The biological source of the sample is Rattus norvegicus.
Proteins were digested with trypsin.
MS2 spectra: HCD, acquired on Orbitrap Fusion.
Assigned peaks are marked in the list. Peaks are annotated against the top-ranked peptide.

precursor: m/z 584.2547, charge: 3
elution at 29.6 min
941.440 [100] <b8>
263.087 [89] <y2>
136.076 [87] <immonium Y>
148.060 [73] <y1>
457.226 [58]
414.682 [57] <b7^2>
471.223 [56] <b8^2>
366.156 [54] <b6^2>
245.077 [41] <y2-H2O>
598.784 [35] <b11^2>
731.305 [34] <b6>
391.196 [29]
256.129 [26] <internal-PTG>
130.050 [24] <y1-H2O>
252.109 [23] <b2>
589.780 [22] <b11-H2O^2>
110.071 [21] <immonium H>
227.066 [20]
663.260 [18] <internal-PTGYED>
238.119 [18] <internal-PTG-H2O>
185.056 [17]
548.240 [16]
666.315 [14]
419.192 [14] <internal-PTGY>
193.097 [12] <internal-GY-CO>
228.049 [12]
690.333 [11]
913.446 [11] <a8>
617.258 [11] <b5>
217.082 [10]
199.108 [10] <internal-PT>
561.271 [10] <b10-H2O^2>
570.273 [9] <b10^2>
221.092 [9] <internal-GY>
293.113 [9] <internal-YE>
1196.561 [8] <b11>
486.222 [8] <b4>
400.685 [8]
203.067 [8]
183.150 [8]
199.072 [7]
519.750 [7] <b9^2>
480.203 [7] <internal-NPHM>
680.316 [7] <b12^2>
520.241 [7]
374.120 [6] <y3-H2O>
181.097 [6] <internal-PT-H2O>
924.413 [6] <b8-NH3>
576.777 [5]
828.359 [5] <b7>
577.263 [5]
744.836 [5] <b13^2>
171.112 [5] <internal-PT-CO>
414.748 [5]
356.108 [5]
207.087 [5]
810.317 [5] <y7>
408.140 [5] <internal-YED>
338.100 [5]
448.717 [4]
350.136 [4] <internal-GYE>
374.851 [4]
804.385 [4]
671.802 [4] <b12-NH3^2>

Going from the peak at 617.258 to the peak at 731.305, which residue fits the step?
The observed gap, 114.047, agrees with the residue mass of asparagine (N), 114.043.

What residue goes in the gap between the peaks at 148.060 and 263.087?
The residue matching the gap of 115.027 is aspartate (D), residue mass 115.027.

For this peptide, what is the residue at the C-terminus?
Glutamate (E)

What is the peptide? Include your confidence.
HNPHMNPLPTGYEDE (99%)

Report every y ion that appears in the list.
y1, y2 and y7.

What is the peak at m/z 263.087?
Ion y2 is the peak at m/z 263.087: the last 2 residues (DE), charge 1+.

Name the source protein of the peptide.
Cytochrome c oxidase subunit 6A1, mitochondrial (Cox6a1, P10818), residues 97 to 111.